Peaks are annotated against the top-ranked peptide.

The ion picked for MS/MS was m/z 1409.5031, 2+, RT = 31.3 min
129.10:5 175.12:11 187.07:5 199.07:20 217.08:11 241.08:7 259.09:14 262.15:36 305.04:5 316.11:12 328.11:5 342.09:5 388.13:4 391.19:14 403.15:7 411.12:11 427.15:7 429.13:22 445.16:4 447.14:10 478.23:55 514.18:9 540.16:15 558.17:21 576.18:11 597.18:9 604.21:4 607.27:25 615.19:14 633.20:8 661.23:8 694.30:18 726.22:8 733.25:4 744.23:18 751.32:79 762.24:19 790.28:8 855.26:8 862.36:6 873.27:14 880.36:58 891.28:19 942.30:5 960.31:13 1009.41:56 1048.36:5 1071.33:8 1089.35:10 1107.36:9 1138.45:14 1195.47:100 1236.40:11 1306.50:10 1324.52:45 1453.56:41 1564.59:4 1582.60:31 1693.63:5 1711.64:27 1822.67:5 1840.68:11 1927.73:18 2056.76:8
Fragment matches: 175.12 -> y1+ | 187.07 -> int(EG) | 217.08 -> a2+ | 241.08 -> int(EE-H2O) | 259.09 -> int(EE) | 262.15 -> y2+ | 316.11 -> int(EGE) | 342.09 -> b3-H2O+ | 388.13 -> int(EEE) | 391.19 -> y3+ | 403.15 -> int(SEGE) | 429.13 -> b4-H2O+ | 445.16 -> int(EGEE) | 447.14 -> b4+ | 478.23 -> y4+ | 558.17 -> b5-H2O+ | 576.18 -> b5+ | 607.27 -> y5+ | 615.19 -> b6-H2O+ | 633.20 -> b6+ | 694.30 -> y6+ | 744.23 -> b7-H2O+ | 751.32 -> y7+ | 762.24 -> b7+ | 862.36 -> y8-H2O+ | 873.27 -> b8-H2O+ | 880.36 -> y8+ | 891.28 -> b8+ | 960.31 -> b9-H2O+ | 1009.41 -> y9+ | 1089.35 -> b10-H2O+ | 1107.36 -> b10+ | 1138.45 -> y10+ | 1195.47 -> y11+ | 1236.40 -> b11+ | 1306.50 -> y12-H2O+ | 1324.52 -> y12+ | 1453.56 -> y13+ | 1564.59 -> y14-H2O+ | 1582.60 -> y14+ | 1693.63 -> y15-H2O+ | 1711.64 -> y15+ | 1822.67 -> y16-H2O+ | 1840.68 -> y16+ | 1927.73 -> y17+ | 2056.76 -> y18+
Shortlist:
  EDDSEGEESEEEEEGEEEGSESESR (secure, 99%)
Formula: C105H156N28O63
Calculated monoisotopic mass: 2816.9864 Da
Share of listed intensity explained: 87%
Source protein: SWI/SNF-related matrix-associated actin-dependent regulator of chromatin subfamily A member 4 (SMARCA4, P51532)
Species: Homo sapiens
Precursor neutral mass: 2816.992 Da
Order not fixed by the main ion series: E1-S4

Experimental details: The sample originates from Homo sapiens. Sample details: material: bladder tissue; method: LC-MS/MS, Q Exactive HF. The proteins underwent trypsin digestion. Fragmentation = HCD.